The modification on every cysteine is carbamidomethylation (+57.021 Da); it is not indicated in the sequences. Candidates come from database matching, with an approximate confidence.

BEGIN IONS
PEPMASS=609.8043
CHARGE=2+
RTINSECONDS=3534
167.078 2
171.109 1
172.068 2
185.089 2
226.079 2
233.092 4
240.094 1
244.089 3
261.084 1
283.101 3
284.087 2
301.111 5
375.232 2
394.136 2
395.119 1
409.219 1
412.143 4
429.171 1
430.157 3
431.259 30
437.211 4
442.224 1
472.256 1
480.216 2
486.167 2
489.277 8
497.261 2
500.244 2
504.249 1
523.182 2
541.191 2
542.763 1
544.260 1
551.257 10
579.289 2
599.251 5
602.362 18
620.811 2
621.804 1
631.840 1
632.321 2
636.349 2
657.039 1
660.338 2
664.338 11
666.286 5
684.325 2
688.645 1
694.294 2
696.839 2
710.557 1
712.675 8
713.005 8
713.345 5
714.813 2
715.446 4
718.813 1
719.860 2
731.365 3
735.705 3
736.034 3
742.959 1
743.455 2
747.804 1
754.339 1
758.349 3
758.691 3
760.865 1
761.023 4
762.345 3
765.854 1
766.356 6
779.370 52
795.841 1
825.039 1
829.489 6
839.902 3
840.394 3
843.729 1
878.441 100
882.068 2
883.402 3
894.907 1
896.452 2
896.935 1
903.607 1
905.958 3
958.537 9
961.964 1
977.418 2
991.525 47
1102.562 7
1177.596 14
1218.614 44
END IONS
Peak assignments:
* 233.092 = a2+
* 375.232 = y3+
* 472.256 = y4-NH3+
* 486.167 = b4-H2O+
* 489.277 = y4+
* 599.251 = b5-H2O+
* 602.362 = y5+
* 715.446 = y6+
* 829.489 = y7+
* 958.537 = y8+
* 1218.614 = prec+
Candidate peptides: {"EMENLLNSIR": 0.90}
Modifications: none; Molecular formula: C50H87N15O18S; Matched intensity: 19%; Bonds covered: 6 of 9; Observed mass: 1217.594 Da

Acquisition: The sample material stems from Cuniculiplasma divulgatum. The sample: strain: S5 (JCM 30642T); material: cells; medium: modified DSMZ medium 88. Digestion was done with trypsin.